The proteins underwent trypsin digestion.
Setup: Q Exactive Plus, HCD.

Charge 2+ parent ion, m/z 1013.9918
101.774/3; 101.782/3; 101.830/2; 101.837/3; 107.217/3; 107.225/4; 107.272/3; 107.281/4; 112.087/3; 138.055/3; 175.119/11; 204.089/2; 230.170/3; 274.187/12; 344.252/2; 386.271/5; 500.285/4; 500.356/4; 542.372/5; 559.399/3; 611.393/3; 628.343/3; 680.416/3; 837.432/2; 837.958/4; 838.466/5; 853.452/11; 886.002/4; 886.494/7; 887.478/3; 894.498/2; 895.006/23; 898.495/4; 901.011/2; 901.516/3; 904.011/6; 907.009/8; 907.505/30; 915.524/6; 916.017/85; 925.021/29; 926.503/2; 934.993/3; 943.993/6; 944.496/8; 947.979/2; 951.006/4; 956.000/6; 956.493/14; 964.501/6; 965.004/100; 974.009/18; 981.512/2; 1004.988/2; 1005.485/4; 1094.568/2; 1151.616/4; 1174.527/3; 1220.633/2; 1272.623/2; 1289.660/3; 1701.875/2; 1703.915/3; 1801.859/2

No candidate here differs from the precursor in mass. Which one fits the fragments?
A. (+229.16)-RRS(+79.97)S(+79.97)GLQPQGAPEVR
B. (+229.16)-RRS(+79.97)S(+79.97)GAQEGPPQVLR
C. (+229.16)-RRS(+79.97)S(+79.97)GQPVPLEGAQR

Choice A, (+229.16)-RRS(+79.97)S(+79.97)GLQPQGAPEVR.

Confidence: 99%
Fragment matches: immonium R-17 at 112.087, y1 at 175.119, tag ion at 230.170, y2 at 274.187, b1 at 386.271, y4 at 500.285, b2 at 542.372, b3-98 at 611.393, y6 at 628.343, y8 at 853.452, precursor-98^2 at 965.004, y9 at 981.512, precursor-18^2 at 1004.988, precursor-17^2 at 1005.485, y11 at 1151.616, b7 at 1174.527, y12-98 at 1220.633